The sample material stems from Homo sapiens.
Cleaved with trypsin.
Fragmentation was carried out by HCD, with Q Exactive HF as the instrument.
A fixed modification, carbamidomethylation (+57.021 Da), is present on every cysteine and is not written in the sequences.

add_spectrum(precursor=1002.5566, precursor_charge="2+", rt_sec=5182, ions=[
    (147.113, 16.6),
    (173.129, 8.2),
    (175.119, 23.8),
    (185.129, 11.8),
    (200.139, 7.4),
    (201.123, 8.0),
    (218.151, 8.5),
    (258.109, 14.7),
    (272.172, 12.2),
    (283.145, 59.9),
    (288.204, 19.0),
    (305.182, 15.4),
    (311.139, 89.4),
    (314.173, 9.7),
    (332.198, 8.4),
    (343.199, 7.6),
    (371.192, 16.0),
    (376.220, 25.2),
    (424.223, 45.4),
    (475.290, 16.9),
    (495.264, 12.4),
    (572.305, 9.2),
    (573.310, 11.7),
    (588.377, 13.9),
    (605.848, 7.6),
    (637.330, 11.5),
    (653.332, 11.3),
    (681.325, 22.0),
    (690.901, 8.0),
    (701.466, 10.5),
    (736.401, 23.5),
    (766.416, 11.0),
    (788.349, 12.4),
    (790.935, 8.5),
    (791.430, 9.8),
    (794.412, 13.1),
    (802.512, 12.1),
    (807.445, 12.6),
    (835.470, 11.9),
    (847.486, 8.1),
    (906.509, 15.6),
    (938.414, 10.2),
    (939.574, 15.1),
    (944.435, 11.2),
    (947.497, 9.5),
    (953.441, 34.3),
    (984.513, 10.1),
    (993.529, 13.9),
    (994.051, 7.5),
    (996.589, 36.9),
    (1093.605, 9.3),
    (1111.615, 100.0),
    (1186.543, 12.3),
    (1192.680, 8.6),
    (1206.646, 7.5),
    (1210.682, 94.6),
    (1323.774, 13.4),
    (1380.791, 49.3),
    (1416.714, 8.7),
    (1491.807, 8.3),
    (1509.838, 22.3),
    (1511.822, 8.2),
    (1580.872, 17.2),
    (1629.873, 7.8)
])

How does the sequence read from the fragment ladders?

The neutral mass is 2003.099 Da for the 2+ precursor at m/z 1002.5566.

y fragments, read from the C-terminus, starting with one water and one proton (19.018):
y1 147.113: +128.095 = K
y2 218.151: +71.038 = A
y3 305.182: +87.031 = S
y4 376.220: +71.038 = A
y5 475.290: +99.070 = V
y6 588.377: +113.087 = L/I
y7 701.466: +113.089 = L/I
y8 802.512: +101.046 = T
y9 939.574: +137.062 = H
y10 996.589: +57.015 = G
y11 1111.615: +115.026 = a mass that would fit D
y12 1210.682: +99.067 = V
y13 1323.774: +113.092 = L/I
y14 1380.791: +57.017 = G
y15 1509.838: +129.047 = E
y16 1580.872: +71.034 = A
Gap between the last y ion and the whole peptide (MH+): 423.23 = residues not identified by this step

b ladder (N-terminus first), start = proton (1.007):
b2 311.139: +310.132 = maybe F + Y; order not shown
b3 424.223: +113.084 = L/I
b4 495.264: +71.041 = A
b ion 681.325: +186.061 = maybe W, or A + D, or E + G; order not shown
b ion 794.412: +113.087 = L/I
b ion 1416.714: +622.302 = residues not identified by this step

What the steps support is <310.132>LAEGLV<115.026>GHTLLVASAK; they leave the rest open. Each L may be isoleucine.

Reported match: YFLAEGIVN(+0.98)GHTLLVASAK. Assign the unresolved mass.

YF accounts for the 310.132 gap (calc. 310.132).
N(+0.98) accounts for the 115.026 gap (calc. 115.027).
Whole peptide: calculated 2003.073 Da, measured 2003.099.

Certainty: very likely, 90%
Assignments: 147.113 = y1, 185.129 = int LA, 200.139 = y2-H2O, 201.123 = y2-NH3, 218.151 = y2, 258.109 = int AEG, 283.145 = a2, 305.182 = y3, 311.139 = b2, 314.173 = int LAE, 332.198 = int FLA, 371.192 = int LAEG, 376.220 = y4, 424.223 = b3, 475.290 = y5, 495.264 = b4, 588.377 = y6, 605.848 = y12^2, 653.332 = a6, 681.325 = b6, 690.901 = y14^2, 701.466 = y7, 766.416 = a7, 790.935 = y16^2, 791.430 = y16^2+i, 794.412 = b7, 802.512 = y8, 847.486 = y17^2, 939.574 = y9, 993.529 = precursor-H2O^2, 996.589 = y10, 1093.605 = y11-H2O, 1111.615 = y11, 1192.680 = y12-H2O, 1210.682 = y12, 1323.774 = y13, 1380.791 = y14, 1416.714 = b13, 1491.807 = y15-H2O, 1509.838 = y15, 1580.872 = y16